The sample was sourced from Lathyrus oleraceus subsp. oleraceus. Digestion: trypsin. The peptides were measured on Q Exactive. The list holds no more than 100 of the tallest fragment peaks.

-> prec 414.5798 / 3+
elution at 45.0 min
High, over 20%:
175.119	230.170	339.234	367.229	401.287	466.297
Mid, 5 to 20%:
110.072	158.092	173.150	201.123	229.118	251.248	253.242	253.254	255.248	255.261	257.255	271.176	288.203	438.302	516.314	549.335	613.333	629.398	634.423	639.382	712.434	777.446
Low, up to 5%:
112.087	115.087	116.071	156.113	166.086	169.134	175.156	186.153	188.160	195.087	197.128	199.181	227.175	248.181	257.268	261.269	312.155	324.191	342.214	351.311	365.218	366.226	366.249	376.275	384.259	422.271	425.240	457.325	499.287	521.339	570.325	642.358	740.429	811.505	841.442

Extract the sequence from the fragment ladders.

The precursor ion at m/z 414.5798 carries charge 3+, so its neutral mass is 1240.718 Da.

Starting from water plus a proton (19.018), the y series reads from the C-terminus:
y1 175.119: +156.101 = R
y2 288.203: +113.084 = L/I
y3 401.287: +113.084 = L/I
y4 516.314: +115.027 = D
y5 629.398: +113.084 = L/I
Step from the final y ion to the whole peptide (MH+): 612.33 = a gap that this step does not resolve

From the N-terminus, the b series, with one proton (1.007) as its origin:
b1 367.229: +366.222 = H with the terminal +229.16
b2 466.297: +99.068 = V
b3 613.333: +147.036 = M(+15.99)
b5 841.442: +228.109 = a gap (could be D + L/I, or E + V, or M + P, in either order)
Last b ion to whole peptide (MH+, less water): 382.27 = a gap that this step does not resolve

Assigned peptide (tmt)-HVM(ox)LDLLR, theoretical mass 1240.716 Da. Telling L from I takes more than these masses.

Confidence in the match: 99%
Fragment ions: 110.072 (Imm-H) | 112.087 (Imm-R-NH3) | 158.092 (y1-NH3) | 175.119 (y1) | 199.181 (int LL-CO) | 201.123 (int LD-CO) | 227.175 (int LL) | 229.118 (int LD) | 230.170 (intact tag) | 271.176 (y2-NH3) | 288.203 (y2) | 339.234 (a1) | 367.229 (b1) | 384.259 (y3-NH3) | 401.287 (y3) | 438.302 (a2) | 466.297 (b2) | 499.287 (y4-NH3) | 516.314 (y4) | 549.335 (b3-CH4SO) | 613.333 (b3) | 629.398 (y5) | 712.434 (y6-CH4SO) | 777.446 (b5-CH4SO) | 811.505 (y7-CH4SO) | 841.442 (b5)